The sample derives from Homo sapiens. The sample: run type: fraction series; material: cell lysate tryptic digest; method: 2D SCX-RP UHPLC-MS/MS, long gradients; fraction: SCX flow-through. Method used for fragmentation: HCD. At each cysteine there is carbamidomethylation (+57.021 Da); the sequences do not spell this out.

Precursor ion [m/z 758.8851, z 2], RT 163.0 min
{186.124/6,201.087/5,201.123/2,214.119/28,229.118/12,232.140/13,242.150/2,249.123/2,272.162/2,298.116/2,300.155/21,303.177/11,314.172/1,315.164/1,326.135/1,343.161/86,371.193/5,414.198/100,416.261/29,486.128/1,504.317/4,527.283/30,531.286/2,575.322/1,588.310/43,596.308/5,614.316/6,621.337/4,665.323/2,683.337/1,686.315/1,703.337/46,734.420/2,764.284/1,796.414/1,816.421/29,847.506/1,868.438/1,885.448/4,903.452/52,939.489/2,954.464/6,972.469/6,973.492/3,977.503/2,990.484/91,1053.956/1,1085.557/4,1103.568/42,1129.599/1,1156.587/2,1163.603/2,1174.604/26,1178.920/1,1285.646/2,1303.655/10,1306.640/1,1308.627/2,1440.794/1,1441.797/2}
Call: (carb)-AVEALSSLDGDLAGR, 99%
PTMs: carbamylation on the N-terminus; Formula: C62H105N19O25; Share of listed intensity explained: 93%; Backbone bonds with an ion: 12 of 14; From protein: Creatine kinase B-type (CKB, P12277)
Fragment assignments:
{186.124/6 a2,201.087/5 int EA,201.123/2 int LS,214.119/28 b2,229.118/12 int VE,232.140/13 y2,242.150/2 int LAG,249.123/2 ?,272.162/2 int ALS,298.116/2 ?,300.155/21 int VEA,303.177/11 y3,314.172/1 int EAL,315.164/1 a3,326.135/1 ?,343.161/86 b3,371.193/5 ?,414.198/100 b4,416.261/29 y4,486.128/1 ?,504.317/4 ?,527.283/30 b5,531.286/2 y5,575.322/1 ?,588.310/43 y6,596.308/5 b6-H2O,614.316/6 b6,621.337/4 ?,665.323/2 ?,683.337/1 b7-H2O,686.315/1 y7-NH3,703.337/46 y7,734.420/2 ?,764.284/1 ?,796.414/1 b8-H2O,816.421/29 y8,847.506/1 ?,868.438/1 ?,885.448/4 y9-H2O,903.452/52 y9,939.489/2 ?,954.464/6 ?,972.469/6 y10-H2O,973.492/3 ?,977.503/2 ?,990.484/91 y10,1053.956/1 ?,1085.557/4 y11-H2O,1103.568/42 y11,1129.599/1 ?,1156.587/2 y12-H2O,1163.603/2 ?,1174.604/26 y12,1178.920/1 ?,1285.646/2 ?,1303.655/10 y13,1306.640/1 ?,1308.627/2 ?,1440.794/1 ?,1441.797/2 ?}